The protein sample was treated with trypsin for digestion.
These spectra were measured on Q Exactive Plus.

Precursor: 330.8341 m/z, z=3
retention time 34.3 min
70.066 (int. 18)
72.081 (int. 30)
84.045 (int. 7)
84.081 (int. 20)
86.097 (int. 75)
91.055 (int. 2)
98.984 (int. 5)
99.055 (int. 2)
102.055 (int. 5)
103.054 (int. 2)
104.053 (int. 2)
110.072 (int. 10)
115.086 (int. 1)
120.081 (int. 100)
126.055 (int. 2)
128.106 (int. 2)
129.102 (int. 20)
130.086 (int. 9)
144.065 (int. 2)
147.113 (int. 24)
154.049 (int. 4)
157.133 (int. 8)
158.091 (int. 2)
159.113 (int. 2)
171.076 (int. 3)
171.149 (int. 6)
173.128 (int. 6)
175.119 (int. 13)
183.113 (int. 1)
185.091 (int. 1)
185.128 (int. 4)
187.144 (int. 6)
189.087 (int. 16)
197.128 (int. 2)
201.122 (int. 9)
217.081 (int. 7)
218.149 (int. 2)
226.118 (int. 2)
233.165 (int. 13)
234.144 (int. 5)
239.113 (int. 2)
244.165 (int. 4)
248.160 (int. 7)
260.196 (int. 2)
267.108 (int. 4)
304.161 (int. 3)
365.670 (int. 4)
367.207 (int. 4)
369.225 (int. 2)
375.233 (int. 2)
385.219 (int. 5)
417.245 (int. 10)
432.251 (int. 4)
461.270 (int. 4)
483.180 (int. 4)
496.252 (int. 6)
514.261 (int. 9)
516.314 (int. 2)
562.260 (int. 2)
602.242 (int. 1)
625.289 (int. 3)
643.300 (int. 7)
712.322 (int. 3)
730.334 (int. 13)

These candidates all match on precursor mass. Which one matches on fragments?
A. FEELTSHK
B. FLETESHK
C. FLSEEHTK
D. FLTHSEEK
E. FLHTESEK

Answer: C
b and y ions that find a matching peak: 1 for A, 3 for B, 7 for C, 3 for D and 3 for E.

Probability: 0.99
Peak identities: {"84.05": "immonium E-H2O", "84.08": "immonium K-NH3", "86.10": "immonium L/I", "102.06": "immonium E", "110.07": "immonium H", "120.08": "immonium F", "129.10": "y1-H2O", "130.09": "y1-NH3", "147.11": "y1", "173.13": "internal LS-CO", "183.11": "internal LS-H2O", "189.09": "internal SE-CO", "201.12": "internal LS", "217.08": "internal SE", "233.17": "a2", "239.11": "internal HT", "248.16": "y2", "267.11": "internal EH", "365.67": "y6^2", "367.21": "y3-H2O", "385.22": "y3", "483.18": "internal SEEH", "496.25": "y4-H2O", "514.26": "y4", "625.29": "y5-H2O", "643.30": "y5", "712.32": "y6-H2O", "730.33": "y6"}